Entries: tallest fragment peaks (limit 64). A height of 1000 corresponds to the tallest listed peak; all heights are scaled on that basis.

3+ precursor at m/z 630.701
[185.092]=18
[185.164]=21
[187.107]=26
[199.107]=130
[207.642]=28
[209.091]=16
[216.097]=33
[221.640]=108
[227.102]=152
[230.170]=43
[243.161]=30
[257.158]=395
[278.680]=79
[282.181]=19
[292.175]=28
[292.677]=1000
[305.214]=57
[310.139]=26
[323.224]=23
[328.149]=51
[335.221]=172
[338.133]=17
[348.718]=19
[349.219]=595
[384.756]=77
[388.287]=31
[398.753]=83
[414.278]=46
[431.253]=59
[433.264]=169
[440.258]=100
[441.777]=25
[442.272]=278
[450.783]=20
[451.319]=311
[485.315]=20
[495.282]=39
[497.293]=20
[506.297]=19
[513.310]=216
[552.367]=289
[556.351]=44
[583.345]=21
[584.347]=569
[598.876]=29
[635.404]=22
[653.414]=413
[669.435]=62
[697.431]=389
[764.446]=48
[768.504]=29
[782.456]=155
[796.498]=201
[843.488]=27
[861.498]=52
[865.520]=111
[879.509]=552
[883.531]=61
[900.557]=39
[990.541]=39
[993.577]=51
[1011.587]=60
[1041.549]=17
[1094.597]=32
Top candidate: [+304.2071]-HAALVSQPETTK[+304.2071] - almost certain
Chemical formula: C71[13C]14H142N18[15N]4O25
Intensity explained: 90%
Backbone bonds with an ion: 11 of 11
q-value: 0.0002
Taxon: Homo sapiens
Stretches of unproven order: none
Identified fragments: 187.11 int VS, 199.11 int PE-CO, 209.09 int PE-H2O, 216.10 int SQ, 221.64 b1(2+), 227.10 int PE, 257.16 b2(2+), 292.68 b3(2+), 305.21 tag ion, 310.14 int PET-H2O, 328.15 int PET, 349.22 b4(2+), 398.75 b5(2+), 414.28 a1, 431.25 y5-H2O(2+), 433.26 b6-H2O(2+), 440.26 y5(2+), 442.27 b1, 451.32 y1, 485.32 a2, 495.28 y6-H2O(2+), 497.29 b7-H2O(2+), 506.30 b7(2+), 513.31 b2, 552.37 y2, 556.35 a3, 584.35 b3, 635.40 y3-H2O, 653.41 y3, 669.44 a4, 697.43 b4, 764.45 y4-H2O, 768.50 a5, 782.46 y4, 796.50 b5, 861.50 y5-H2O, 865.52 b6-H2O, 879.51 y5, 883.53 b6, 990.54 y6-NH3, 993.58 b7-H2O, 1011.59 b7, 1094.60 y7

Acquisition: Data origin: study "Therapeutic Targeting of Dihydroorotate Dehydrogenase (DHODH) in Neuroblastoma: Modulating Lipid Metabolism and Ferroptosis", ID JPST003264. Sample organism: Homo sapiens. Recorded for this sample: strain: SK-N-BE(2)C; material: cells; medium: DMEM with 10% fetal bovine serum; mixed conditions: Regorafenib vs DMSO vehicle, DHODH shRNA knockdown vs LacZ control; fraction: fraction 7. Proteins were cut into peptides with trypsin. The instrument in this experiment was Orbitrap Fusion Lumos; ions were fragmented by HCD.